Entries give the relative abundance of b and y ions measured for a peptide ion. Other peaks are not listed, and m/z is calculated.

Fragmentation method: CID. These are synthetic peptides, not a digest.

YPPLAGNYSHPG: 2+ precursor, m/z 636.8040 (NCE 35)
261.1234:0.12 <b2>
310.1510:0.01 <y3>
358.1761:0.02 <b3>
397.1830:0.02 <y4>
471.2602:0.08 <b4>
506.7460:0.41 <y10++>
542.2973:0.16 <b5>
550.7616:0.05 <b10++>
555.2723:0.85 <y11++>
560.2463:0.04 <y5>
599.3188:0.03 <b6>
674.2892:0.03 <y6>
713.3617:0.02 <b7>
731.3107:0.23 <y7>
802.3478:0.20 <y8>
876.4250:0.01 <b8>
915.4319:0.05 <y9>
963.4570:0.01 <b9>
1012.4847:1.00 <y10>
1100.5160:0.12 <b10>

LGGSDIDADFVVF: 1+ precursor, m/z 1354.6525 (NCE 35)
511.2915:0.01 <y4>
543.2773:0.03 <b6>
658.3043:0.05 <b7>
729.3414:0.09 <b8>
812.3825:0.01 <y7>
844.3683:0.17 <b9>
925.4666:0.05 <y8>
991.4367:0.21 <b10>
1040.4935:0.01 <y9>
1090.5051:0.87 <b11>
1184.5470:0.03 <y11>
1189.5735:1.00 <b12>
1241.5685:0.04 <y12>

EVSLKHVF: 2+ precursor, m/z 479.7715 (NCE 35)
166.0863:0.50 <y1>
229.1183:0.15 <b2>
265.1547:0.25 <y2>
279.1683:0.10 <b5++>
365.7159:0.30 <y6++>
397.2320:1.00 <b7++>
402.2136:0.20 <y3>
415.2502:0.30 <y7++>
530.3085:0.15 <y4>
643.3926:0.05 <y5>
694.3882:0.15 <b6>
730.4246:0.55 <y6>
793.4567:0.60 <b7>

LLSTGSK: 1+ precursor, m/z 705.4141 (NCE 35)
227.1754:0.04 <b2>
234.1448:0.06 <y2>
291.1663:0.22 <y3>
314.2074:0.04 <b3>
392.2140:0.44 <y4>
415.2551:0.01 <b4>
472.2766:0.05 <b5>
479.2460:1.00 <y5>
559.3086:0.12 <b6>
592.3301:0.15 <y6>

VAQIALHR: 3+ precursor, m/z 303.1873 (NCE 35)
156.5926:0.09 <y2++>
171.1128:0.23 <b2>
175.1190:0.73 <y1>
213.1346:0.01 <y3++>
248.6532:0.03 <y4++>
299.1714:0.01 <b3>
312.1779:0.04 <y2>
367.2214:0.02 <b7++>
369.2245:0.67 <y6++>
404.7430:1.00 <y7++>
412.2554:0.03 <b4>
425.2619:0.06 <y3>
483.2926:0.01 <b5>
496.2990:0.05 <y4>

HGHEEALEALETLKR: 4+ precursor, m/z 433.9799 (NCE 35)
166.5769:0.02 <b3++>
175.1190:0.07 <y1>
195.0876:0.08 <b2>
208.6526:0.01 <y3++>
231.0982:0.16 <b4++>
259.1765:0.28 <y4++>
295.6195:0.55 <b5++>
303.2139:0.12 <y2>
323.6978:0.12 <y5++>
331.1381:0.72 <b6++>
332.1466:0.18 <b3>
358.2169:0.13 <y9+++>
380.2398:0.17 <y6++>
381.8959:0.03 <y10+++>
387.6801:0.29 <b7++>
406.1913:0.02 <b11+++>
416.2980:0.82 <y3>
424.9101:0.41 <y11+++>
452.2014:0.27 <b8++>
461.1891:0.07 <b4>
480.2797:1.00 <y8++>
487.7200:0.99 <b9++>
517.3456:0.32 <y4>
520.2668:0.02 <b14+++>
532.6178:0.17 <y14+++>
536.8217:0.84 <y9++>
544.2620:0.14 <b10++>
572.3402:0.89 <y10++>
590.2318:0.07 <b5>
608.7833:0.10 <b11++>
636.8615:0.22 <y11++>
646.3882:0.27 <y5>
659.3071:0.02 <b12++>
661.2689:0.28 <b6>
701.3828:0.05 <y12++>
759.4723:0.05 <y6>
774.3529:0.05 <b7>
830.5094:0.04 <y7>
903.3955:0.02 <b8>
959.5520:0.01 <y8>
974.4326:0.04 <b9>